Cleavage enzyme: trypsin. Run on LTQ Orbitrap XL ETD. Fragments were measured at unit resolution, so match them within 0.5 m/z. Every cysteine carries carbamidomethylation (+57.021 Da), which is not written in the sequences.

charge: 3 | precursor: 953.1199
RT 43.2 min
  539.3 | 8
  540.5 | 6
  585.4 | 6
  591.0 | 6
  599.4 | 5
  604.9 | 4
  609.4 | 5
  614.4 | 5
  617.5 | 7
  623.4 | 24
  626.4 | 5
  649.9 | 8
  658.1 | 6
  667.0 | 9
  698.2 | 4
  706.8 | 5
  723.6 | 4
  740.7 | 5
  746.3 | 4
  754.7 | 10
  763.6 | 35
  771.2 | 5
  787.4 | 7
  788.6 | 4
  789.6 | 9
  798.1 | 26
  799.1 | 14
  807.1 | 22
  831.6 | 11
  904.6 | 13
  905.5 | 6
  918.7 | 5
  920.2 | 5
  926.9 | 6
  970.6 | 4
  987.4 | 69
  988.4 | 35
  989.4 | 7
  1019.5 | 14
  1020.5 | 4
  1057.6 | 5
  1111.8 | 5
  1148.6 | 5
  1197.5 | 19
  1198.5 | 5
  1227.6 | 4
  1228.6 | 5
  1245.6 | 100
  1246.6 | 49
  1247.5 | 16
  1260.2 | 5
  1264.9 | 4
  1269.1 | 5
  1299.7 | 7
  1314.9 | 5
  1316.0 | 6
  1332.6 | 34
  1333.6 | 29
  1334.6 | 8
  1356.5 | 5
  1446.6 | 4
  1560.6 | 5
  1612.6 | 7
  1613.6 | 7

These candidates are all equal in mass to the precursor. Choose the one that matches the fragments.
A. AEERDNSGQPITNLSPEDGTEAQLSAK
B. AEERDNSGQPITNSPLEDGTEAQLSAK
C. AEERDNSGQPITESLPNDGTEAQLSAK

AEERDNSGQPITNLSPEDGTEAQLSAK, listed as A. Match counts for b and y ions: 21 for A, 15 for B and 11 for C.

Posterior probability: 0.99
Interpreted peaks:
617.5	y6
623.4	y12++
649.9	b12++
667.0	y13++
706.8	b13++
746.3	y7
754.7	b14-H2O++ or b14-NH3++
763.6	b14++
798.1	b15-H2O++
807.1	b15++
904.6	y9
905.5	y9 13C
987.4	b9
988.4	b9 13C
1019.5	y10
1020.5	y10 13C
1148.6	y11
1197.5	b11
1198.5	b11 13C
1227.6	y12-H2O
1228.6	y12-NH3
1245.6	y12
1246.6	y12 13C
1332.6	y13
1333.6	y13 13C